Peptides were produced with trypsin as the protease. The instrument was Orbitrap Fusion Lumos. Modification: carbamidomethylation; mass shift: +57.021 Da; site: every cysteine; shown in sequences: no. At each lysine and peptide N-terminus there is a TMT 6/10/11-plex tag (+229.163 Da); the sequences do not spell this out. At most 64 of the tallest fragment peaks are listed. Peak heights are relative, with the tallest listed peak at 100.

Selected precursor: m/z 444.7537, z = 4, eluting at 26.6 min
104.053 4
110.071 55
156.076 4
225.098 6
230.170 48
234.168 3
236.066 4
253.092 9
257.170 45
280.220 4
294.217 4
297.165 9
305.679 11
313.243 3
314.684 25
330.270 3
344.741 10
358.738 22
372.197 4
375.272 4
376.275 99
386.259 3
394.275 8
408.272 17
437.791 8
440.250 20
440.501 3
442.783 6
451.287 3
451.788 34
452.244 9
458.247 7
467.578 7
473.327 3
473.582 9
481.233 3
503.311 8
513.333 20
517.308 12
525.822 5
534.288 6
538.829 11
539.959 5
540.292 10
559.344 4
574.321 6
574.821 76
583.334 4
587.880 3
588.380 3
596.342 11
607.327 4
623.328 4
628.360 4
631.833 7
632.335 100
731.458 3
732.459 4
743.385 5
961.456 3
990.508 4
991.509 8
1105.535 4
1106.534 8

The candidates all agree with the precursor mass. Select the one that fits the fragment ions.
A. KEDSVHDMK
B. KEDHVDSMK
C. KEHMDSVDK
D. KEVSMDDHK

Best fit: D

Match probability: 98%
Labelled peaks:
ion	m/z
y1	376.275
y2	513.333
y2^2	257.170
y3	628.360
y3^2	314.684
y4	743.385
y4^2	372.197
y6	961.456
y6^2	481.233
b1^2	294.217
b2^2	358.738
b3^2	408.272
b4^2	451.788
b5^2	517.308
b6^2	574.821
b7^2	632.335
b8^3	467.578
y3-H2O^2	305.679
b4-H2O^2	442.783
b7-H2O^2	623.328
precursor-H2O^4	440.250
internal DH-CO	225.098
internal DH	253.092
immonium M	104.053
immonium H	110.071
cleaved tag	230.170
precursor-H2O^4 isotope	440.501